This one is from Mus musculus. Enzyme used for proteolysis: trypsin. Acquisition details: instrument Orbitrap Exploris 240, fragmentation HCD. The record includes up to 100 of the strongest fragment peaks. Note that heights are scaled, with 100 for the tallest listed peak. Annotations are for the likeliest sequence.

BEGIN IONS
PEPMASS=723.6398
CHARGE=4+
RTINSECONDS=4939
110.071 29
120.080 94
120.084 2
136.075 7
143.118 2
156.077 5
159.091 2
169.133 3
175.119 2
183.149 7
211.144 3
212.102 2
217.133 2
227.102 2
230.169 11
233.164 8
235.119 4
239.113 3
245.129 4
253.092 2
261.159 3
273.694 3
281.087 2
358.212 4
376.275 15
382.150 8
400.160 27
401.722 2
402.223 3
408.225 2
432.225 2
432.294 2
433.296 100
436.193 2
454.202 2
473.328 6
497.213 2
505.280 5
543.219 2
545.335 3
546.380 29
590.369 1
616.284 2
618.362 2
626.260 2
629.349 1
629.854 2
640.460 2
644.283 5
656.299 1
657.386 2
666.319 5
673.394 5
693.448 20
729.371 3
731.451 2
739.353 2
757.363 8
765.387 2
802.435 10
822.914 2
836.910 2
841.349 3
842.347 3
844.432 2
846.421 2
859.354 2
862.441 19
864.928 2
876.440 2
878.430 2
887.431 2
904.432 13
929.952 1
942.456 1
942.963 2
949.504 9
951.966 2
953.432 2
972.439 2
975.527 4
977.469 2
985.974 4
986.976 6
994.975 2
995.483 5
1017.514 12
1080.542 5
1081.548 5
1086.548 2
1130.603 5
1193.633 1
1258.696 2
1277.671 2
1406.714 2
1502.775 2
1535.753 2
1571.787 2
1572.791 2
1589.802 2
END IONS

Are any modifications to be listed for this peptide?
Yes, record a TMT 6/10/11-plex tag on K22.

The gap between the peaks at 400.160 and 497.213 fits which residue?
Between the peaks lies a gap of 97.053, matching proline (P), for which the residue mass is 97.053.

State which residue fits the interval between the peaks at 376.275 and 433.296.
A difference of 57.021 is observed; it matches glycine (G), residue mass 57.021.

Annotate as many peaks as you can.
376.275 → y1
433.296 → y2
546.380 → y3
273.694 → y3(2+)
693.448 → y4
400.160 → b3
497.213 → b4
644.283 → b5
757.363 → b6
904.432 → b7
1017.514 → b8
1130.603 → b9
1277.671 → b10
1406.714 → b11
1535.753 → b12
836.910 → b13(2+)
887.431 → b14(2+)
994.975 → b16(2+)
382.150 → b3-18
739.353 → b6-18
878.430 → b14-18(2+)
942.456 → b15-18(2+)
985.974 → b16-18(2+)
616.284 → a5
729.371 → a6
876.440 → a7
183.149 → int(PI-28)
211.144 → int(PI)
217.133 → int(PF-28)
233.164 → int(FL-28)
235.119 → int(HP)
239.113 → int(HT)
245.129 → int(PF)
253.092 → int(DH)
261.159 → int(FL)
358.212 → int(PFL)
408.225 → int(FLF)
454.202 → int(HTQS)
505.280 → int(PFLF)
543.219 → int(FEEH)
618.362 → int(PFLFI)
731.451 → int(PFLFII)
110.071 → imm. H
120.080 → imm. F
230.169 → cleaved tag
942.963 → b15-18(2+) M+1

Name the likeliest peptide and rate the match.
1. FDHPFLFIIFEEHTQSPIFLGK(tmt) | high, 99%